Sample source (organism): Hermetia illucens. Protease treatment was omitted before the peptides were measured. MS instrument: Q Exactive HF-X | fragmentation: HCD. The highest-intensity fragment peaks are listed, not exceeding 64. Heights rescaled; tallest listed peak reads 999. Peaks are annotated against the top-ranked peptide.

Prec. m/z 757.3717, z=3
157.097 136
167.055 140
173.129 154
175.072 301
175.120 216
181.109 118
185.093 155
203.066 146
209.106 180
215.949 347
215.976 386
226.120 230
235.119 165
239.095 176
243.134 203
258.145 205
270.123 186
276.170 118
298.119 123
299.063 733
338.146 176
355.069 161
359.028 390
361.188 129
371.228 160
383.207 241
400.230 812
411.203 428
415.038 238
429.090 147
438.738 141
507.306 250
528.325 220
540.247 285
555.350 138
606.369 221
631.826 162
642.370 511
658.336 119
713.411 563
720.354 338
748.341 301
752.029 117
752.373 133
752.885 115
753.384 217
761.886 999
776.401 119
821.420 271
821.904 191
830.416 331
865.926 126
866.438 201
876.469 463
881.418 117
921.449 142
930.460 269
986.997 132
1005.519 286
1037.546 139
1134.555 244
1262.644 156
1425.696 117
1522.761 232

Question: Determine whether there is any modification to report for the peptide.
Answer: Yes. Modification list: cyclisation to pyroglutamate on the N-terminus.

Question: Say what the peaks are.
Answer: {"y1 +R": 175.120, "y3 +PQ": 400.230, "y4 +K": 528.325, "y5 +N": 642.370, "y6 +A": 713.411, "y7 +Y": 876.469, "y7 2+": 438.738, "y8 +E": 1005.519, "y9 +E": 1134.555, "y10 +K": 1262.644, "y10 2+": 631.826, "y11 +Y": 1425.696, "y12 +P": 1522.761, "y12 2+": 761.886, "y13 2+ +H": 830.416, "y14 2+ +A": 865.926, "y15 2+ +E": 930.460, "y16 2+ +I": 986.997, "y16 3+": 658.336, "b2 +(pyro)-QW": 298.119, "b3 +I": 411.203, "b4 +E": 540.247, "b6 +AH": 748.341, "y12-H2O 2+": 752.885, "y12-NH3 2+": 753.384, "y13-H2O 2+": 821.420, "y13-NH3 2+": 821.904, "y15-H2O 2+": 921.449, "a2": 270.123, "a3": 383.207, "PQ internal": 226.120, "HP internal": 235.119, "IE internal": 243.134, "KE internal": 258.145, "EAH internal": 338.146}

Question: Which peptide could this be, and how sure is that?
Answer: (pyro)-QWIEAHPYKEEYANKPQR
ID confidence: 0.99
Competing matches: none